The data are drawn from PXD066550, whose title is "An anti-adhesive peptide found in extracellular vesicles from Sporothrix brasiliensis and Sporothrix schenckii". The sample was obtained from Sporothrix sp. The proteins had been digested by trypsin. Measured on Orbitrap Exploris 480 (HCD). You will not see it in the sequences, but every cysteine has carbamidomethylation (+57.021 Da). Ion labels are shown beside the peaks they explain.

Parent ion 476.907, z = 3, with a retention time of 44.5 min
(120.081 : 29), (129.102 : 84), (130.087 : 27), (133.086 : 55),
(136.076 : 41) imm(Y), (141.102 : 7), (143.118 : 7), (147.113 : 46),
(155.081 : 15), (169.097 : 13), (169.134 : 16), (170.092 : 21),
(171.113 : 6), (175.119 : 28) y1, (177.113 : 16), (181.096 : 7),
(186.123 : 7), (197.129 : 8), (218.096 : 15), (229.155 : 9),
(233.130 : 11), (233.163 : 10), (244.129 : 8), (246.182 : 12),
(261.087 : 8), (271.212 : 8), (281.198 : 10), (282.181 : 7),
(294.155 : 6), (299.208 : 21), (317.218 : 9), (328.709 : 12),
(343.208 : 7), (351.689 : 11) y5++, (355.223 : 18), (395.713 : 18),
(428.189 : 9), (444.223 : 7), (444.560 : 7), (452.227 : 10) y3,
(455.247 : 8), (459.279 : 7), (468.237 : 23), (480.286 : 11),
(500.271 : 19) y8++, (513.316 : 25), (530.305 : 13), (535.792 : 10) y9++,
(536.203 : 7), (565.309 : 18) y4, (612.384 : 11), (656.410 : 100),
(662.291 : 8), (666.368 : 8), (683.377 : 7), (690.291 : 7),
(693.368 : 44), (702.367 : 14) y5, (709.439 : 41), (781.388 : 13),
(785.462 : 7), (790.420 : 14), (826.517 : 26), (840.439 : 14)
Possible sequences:
1. NPM[Oxidation]APTVHLNYR (0.90)
Mods: oxidation on M3; Molecular formula: C62H97N19O18S; Explained intensity: 14%; Backbone bonds with an ion: 6 of 11; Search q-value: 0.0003; Residues whose order the peaks leave open: N1-M3, P5-V7, N10-Y11